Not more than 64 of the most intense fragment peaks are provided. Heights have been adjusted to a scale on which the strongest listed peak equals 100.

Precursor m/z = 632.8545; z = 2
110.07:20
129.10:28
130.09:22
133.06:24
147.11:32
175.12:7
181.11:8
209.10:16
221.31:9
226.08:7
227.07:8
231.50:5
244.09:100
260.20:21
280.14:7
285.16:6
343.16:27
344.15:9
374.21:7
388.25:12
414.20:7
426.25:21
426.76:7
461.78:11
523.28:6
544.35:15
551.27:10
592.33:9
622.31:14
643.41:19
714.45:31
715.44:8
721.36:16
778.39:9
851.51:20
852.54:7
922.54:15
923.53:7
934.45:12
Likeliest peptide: DQVAHAVGVGAIK (99%)
Mods: none | Calculated mass: 1263.6935 Da | Precursor error: +0.7 ppm | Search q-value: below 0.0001 | Observed mass: 1263.694 Da | Residues the ladder does not order: D1-Q2, G10-A11
Matched peaks:
110.07:20 imm(H)
129.10:28 y1-H2O
130.09:22 y1-NH3
133.06:24 ?
147.11:32 y1
175.12:7 ?
181.11:8 int AH-CO
209.10:16 int AH
221.31:9 ?
226.08:7 b2-H2O
227.07:8 b2-NH3
231.50:5 ?
244.09:100 b2
260.20:21 y2
280.14:7 int AHA
285.16:6 int GVGA
343.16:27 b3
344.15:9 ?
374.21:7 ?
388.25:12 y4
414.20:7 b4
426.25:21 y9++
426.76:7 ?
461.78:11 y10++
523.28:6 ?
544.35:15 y6
551.27:10 ?
592.33:9 ?
622.31:14 ?
643.41:19 y7
714.45:31 y8
715.44:8 ?
721.36:16 b7
778.39:9 b8
851.51:20 y9
852.54:7 ?
922.54:15 y10
923.53:7 ?
934.45:12 ?

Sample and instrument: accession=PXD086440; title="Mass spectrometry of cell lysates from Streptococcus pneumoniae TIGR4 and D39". Species in the dataset: Streptococcus pneumoniae TIGR4 and Streptococcus pneumoniae D39. Conditions of this sample: strain: D39; genotype: wild type; material: cell lysate; extract: size-exclusion fractions 4-5, >10 kDa, SDS-PAGE band. Digested with trypsin. The mass spectrometer was Q Exactive HF.